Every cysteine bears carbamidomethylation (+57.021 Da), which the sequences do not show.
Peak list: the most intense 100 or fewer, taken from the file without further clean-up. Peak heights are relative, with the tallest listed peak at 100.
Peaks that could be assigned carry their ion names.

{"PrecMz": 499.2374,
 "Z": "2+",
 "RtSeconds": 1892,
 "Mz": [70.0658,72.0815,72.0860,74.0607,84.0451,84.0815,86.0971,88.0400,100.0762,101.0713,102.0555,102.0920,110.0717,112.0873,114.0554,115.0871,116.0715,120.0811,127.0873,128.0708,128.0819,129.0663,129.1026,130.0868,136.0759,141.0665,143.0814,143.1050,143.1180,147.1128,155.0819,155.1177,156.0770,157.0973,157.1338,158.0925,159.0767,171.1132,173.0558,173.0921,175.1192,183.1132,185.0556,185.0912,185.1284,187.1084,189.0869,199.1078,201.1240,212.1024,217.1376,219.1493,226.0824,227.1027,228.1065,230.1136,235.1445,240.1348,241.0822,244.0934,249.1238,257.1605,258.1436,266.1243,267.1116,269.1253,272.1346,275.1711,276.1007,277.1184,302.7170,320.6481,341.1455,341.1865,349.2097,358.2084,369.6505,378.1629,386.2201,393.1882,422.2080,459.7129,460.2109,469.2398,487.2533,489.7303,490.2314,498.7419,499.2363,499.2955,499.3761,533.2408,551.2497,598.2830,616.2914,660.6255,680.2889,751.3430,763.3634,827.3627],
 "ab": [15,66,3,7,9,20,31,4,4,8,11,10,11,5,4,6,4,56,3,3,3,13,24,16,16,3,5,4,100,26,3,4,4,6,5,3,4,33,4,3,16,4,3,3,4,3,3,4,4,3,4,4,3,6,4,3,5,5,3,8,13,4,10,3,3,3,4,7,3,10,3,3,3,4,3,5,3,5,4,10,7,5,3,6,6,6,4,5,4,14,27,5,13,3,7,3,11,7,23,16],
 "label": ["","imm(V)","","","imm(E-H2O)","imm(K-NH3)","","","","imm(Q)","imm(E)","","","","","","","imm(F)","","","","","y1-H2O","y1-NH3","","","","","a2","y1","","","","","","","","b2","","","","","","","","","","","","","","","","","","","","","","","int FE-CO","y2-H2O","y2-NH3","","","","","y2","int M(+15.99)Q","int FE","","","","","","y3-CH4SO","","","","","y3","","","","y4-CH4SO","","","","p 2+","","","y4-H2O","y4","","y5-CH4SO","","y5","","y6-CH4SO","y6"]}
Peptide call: AVFEEM(+15.99)QK
Confidence in the match: confident
Modifications: oxidation on M6 | Precursor error: +1.6 ppm | Intensity explained: 55% | Backbone bonds with an ion: 6 of 7 | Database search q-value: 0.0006 | Protein match: C-CAP/cofactor C-like domain-containing protein (cas-1, Q95YA9) | Measured neutral mass: 996.460 Da | Order not fixed by the main ion series: A1-V2

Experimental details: Organisms in this study: Caenorhabditis elegans and Homo sapiens. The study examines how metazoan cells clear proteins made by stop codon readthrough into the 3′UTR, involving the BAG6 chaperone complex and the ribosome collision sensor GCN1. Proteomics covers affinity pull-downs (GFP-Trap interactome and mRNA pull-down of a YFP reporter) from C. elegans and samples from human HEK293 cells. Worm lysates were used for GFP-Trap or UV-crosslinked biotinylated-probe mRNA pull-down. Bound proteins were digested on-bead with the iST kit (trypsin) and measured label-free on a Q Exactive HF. Peptides were produced with trypsin as the protease. The fragmentation method was HCD, and the measurements were made on Q Exactive HF.